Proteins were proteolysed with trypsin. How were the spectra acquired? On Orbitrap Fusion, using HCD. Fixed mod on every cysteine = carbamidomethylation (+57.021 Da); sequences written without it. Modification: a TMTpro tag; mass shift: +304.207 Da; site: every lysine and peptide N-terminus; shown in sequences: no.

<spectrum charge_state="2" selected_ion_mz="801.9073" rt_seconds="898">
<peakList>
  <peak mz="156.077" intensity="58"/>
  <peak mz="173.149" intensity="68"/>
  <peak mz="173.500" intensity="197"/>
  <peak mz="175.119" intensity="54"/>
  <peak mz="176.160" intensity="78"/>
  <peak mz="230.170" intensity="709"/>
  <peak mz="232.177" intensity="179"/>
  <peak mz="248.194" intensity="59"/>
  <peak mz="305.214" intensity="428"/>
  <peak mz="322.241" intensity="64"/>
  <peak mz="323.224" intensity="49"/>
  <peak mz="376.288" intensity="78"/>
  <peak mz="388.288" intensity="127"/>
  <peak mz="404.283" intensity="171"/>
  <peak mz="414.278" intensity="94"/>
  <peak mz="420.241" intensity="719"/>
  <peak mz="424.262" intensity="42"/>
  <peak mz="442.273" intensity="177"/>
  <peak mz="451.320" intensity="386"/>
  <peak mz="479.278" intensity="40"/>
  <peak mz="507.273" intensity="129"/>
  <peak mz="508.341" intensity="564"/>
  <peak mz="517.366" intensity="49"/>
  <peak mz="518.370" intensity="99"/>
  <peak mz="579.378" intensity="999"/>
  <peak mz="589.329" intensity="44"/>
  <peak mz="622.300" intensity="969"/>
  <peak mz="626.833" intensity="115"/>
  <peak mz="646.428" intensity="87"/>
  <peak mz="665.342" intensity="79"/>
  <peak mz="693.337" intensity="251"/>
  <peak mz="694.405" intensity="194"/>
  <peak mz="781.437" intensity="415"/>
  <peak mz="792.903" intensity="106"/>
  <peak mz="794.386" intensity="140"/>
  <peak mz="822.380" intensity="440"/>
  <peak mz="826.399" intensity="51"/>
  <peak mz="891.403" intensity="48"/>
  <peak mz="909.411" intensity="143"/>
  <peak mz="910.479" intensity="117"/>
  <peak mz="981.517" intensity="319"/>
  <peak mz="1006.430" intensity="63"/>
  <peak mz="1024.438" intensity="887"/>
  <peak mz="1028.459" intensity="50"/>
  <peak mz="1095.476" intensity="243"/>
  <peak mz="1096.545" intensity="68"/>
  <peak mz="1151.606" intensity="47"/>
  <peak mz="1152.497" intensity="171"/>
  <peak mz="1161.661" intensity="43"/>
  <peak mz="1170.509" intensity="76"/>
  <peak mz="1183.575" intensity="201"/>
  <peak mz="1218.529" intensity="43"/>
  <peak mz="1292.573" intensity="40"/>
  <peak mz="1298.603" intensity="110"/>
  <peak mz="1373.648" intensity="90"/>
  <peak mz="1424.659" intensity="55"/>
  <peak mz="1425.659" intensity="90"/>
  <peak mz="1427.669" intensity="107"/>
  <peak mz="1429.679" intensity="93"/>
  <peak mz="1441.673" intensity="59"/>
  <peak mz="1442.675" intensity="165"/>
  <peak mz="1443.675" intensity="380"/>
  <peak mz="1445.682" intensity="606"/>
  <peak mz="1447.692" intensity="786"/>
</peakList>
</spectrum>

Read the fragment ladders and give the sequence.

The 2+ precursor at m/z 801.9073 corresponds to a neutral mass of 1601.800 Da.

Series: y; read from: C-terminus; start: water plus a proton (19.018):
y1 451.320: +432.302 = K(+304.21)
y2 508.341: +57.021 = G
y3 579.378: +71.037 = A
y4 694.405: +115.027 = D
y5 781.437: +87.032 = S
y6 910.479: +129.042 = E
y7 981.517: +71.038 = A
y8 1096.545: +115.028 = D
y9 1183.575: +87.030 = S
MH+ - last y ion: 419.23 = D with the terminal +304.21

In the b series, reading runs from the N-terminus and begins at a proton (1.007):
b1 420.241: +419.234 = D with the terminal +304.21
b2 507.273: +87.032 = S
b3 622.300: +115.027 = D
b4 693.337: +71.037 = A
b5 822.380: +129.043 = E
b6 909.411: +87.031 = S
b7 1024.438: +115.027 = D
b8 1095.476: +71.038 = A
b9 1152.497: +57.021 = G
From the last b ion up to MH+ less water: 432.30 = K(+304.21)

Record: peptide DSDAESDAGK, matched; mass 1601.803 Da, calculated.

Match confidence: confident, 99%
Annotated peaks: 305.214 -> whole tag, 420.241 -> b1, 451.320 -> y1, 479.278 -> a2, 507.273 -> b2, 508.341 -> y2, 579.378 -> y3, 622.300 -> b3, 665.342 -> a4, 693.337 -> b4, 694.405 -> y4, 781.437 -> y5, 792.903 -> prec-H2O^2+, 794.386 -> a5, 822.380 -> b5, 891.403 -> b6-H2O, 909.411 -> b6, 910.479 -> y6, 981.517 -> y7, 1006.430 -> b7-H2O, 1024.438 -> b7, 1095.476 -> b8, 1096.545 -> y8, 1152.497 -> b9, 1183.575 -> y9